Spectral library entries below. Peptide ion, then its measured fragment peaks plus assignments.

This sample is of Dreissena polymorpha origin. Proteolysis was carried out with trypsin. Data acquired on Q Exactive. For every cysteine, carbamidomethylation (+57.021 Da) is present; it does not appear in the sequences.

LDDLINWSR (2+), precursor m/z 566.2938
#1 84.04 2
#2 84.08 7
#3 86.10 100 "L/I immonium"
#4 102.06 2
#5 104.05 2
#6 110.07 5
#7 112.09 2 "R-NH3 immonium"
#8 120.08 14
#9 127.09 3
#10 128.09 3
#11 129.10 9
#12 130.07 1
#13 130.09 1
#14 136.08 9
#15 147.11 3
#16 157.13 9
#17 158.09 3 "y1-NH3"
#18 159.09 4 "W immonium"
#19 173.13 4
#20 175.12 16 "y1"
#21 183.11 13
#22 185.13 6
#23 185.16 3
#24 197.13 1
#25 199.18 4 "int LI-CO"
#26 201.12 24 "a2"
#27 213.16 3
#28 213.67 2
#29 213.69 2
#30 227.17 3 "int LI"
#31 228.13 2 "int IN"
#32 229.12 19 "b2"
#33 231.06 1 "int DD"
#34 245.12 2 "y2-NH3"
#35 262.15 9 "y2"
#36 273.13 3 "int NW-CO"
#37 275.21 1
#38 301.13 3 "int NW"
#39 326.13 1 "b3-H2O"
#40 326.17 2
#41 344.14 47 "b3"
#42 393.21 1
#43 411.22 6
#44 420.20 3
#45 429.23 7 "a4"
#46 431.21 1 "y3-NH3"
#47 448.23 11 "y3"
#48 457.23 4 "b4"
#49 528.22 1
#50 544.26 1 "y4-H2O"
#51 545.25 7 "y4-NH3"
#52 562.27 41 "y4"
#53 573.24 1
#54 583.27 4
#55 601.32 7
#56 658.32 1 "y5-NH3"
#57 675.36 36 "y5"
#58 788.44 19 "y6"
#59 801.43 3
#60 885.45 1 "y7-H2O"
#61 903.47 33 "y7"
#62 948.50 1
#63 1018.27 1
#64 1018.49 21 "y8"
Reliability: secure